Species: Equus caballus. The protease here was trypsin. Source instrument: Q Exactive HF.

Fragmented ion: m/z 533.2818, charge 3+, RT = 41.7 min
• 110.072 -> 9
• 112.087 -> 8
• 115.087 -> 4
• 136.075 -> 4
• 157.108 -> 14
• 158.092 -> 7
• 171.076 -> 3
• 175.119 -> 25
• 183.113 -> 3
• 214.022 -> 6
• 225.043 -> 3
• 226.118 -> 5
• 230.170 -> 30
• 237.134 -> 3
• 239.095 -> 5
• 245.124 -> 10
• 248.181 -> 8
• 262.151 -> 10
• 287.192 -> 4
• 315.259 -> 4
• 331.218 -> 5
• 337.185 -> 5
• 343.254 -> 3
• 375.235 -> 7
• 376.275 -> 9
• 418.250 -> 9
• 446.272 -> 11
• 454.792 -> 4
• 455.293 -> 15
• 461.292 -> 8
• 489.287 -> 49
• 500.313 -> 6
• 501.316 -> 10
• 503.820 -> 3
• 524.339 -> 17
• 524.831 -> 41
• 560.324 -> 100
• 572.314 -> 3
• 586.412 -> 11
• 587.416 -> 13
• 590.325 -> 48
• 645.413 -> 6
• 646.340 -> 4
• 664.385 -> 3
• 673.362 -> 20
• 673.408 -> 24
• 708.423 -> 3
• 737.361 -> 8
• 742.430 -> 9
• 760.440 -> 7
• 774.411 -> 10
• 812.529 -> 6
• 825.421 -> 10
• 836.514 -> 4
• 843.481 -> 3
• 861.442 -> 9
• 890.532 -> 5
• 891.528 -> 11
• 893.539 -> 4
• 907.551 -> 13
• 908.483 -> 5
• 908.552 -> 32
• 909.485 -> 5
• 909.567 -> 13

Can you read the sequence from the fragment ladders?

Precursor m/z = 533.2818, charge = 3+, neutral mass = 1596.824 Da.

Beginning at water plus a proton (19.018), read the y ions from the C-terminus:
y1 175.119: +156.101 = R
y2 262.151: +87.032 = S
y3 375.235: +113.084 = L/I
y4 446.272: +71.037 = A
y6 590.325: +144.053 = a gap that could be G + S
y7 737.361: +147.036 = M(+15.99)
Step from the last y ion to MH+: 860.47 = a gap, not read here

The b-ion series, read from the N-terminus, with a start of 1.007 (one proton):
b1 331.218: +330.211 = T with the terminal +229.16
b2 418.250: +87.032 = S
b3 489.287: +71.037 = A
b4 560.324: +71.037 = A
b5 673.408: +113.084 = L/I
b6 760.440: +87.032 = S

The complement of y 737.361 lies 101.04 from b 760.440: T

The steps fix (+229.16)-TSAALSTM(+15.99)(144.053 Da)ALSR, where a mass stands for residues that they leave open. Each L may be isoleucine.

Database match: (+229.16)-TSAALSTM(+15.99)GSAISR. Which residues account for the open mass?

Gap 144.053 -> GS (144.053)
The peptide's calculated mass is 1596.834 Da.

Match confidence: almost certain, 99%
Peak identities: 112.087 = imm R-NH3; 157.108 = y1-H2O+; 158.092 = y1-NH3+; 175.119 = y1+; 230.170 = tag ion; 245.124 = y2-NH3+; 262.151 = y2+; 331.218 = b1+; 375.235 = y3+; 418.250 = b2+; 446.272 = y4+; 461.292 = a3+; 489.287 = b3+; 560.324 = b4+; 572.314 = y6-H2O+; 590.325 = y6+; 645.413 = a5+; 673.362 = y7-CH4SO+; 673.408 = b5+; 737.361 = y7+; 742.430 = b6-H2O+; 760.440 = b6+; 774.411 = y8-CH4SO+; 843.481 = b7-H2O+; 861.442 = y9-CH4SO+